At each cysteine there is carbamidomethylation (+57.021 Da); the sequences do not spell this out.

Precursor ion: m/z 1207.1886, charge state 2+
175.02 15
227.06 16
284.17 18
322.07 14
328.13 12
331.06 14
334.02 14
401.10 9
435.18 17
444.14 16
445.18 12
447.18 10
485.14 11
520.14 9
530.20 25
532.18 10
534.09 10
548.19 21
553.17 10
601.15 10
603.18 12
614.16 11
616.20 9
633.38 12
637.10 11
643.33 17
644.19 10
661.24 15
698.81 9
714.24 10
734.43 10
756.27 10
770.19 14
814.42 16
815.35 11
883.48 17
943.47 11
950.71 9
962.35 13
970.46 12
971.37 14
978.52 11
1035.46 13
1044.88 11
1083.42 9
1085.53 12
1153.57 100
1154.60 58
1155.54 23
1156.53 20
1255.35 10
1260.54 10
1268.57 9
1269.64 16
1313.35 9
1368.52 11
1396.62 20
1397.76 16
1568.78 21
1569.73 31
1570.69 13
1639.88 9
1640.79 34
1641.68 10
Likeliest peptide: LITYGLLAGDKDPIESIGLIGVR (99%)
PTMs: none | Chemical formula: C110H185N27O33 | Monoisotopic mass: 2412.3628 Da | Cleavages seen: 15 of 22 | Species: Trichodesmium erythraeum | Measured neutral mass: 2412.363 Da | Order taken from the database: Y4-G5, G9-D10, P13-I14, S16-I17, G18-L19, G21-V22
Assignments: {"1153.57": "y11", "1154.60": "y11 M+1", "530.20": "b5-H2O", "1568.78": "y15", "548.19": "b5", "1396.62": "y13", "643.33": "b6-H2O", "227.06": "b2", "814.42": "y8", "1397.76": "y13 M+1", "444.14": "y4", "661.24": "b6", "175.02": "y1", "331.06": "y3", "633.38": "a6", "328.13": "b3", "614.16": "y6", "943.47": "y9", "756.27": "b7-H2O or y14++", "1260.54": "b12", "1268.57": "y12", "520.14": "a5", "1639.88": "y16", "698.81": "y13++"}

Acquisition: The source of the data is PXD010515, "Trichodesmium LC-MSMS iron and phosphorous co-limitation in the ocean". The origin of the sample is Trichodesmium erythraeum IMS101. Conditions of this sample: strain: IMS101. Protease: trypsin. Spectra from Orbitrap Fusion. The fragment scans are low resolution (about ±0.5 m/z).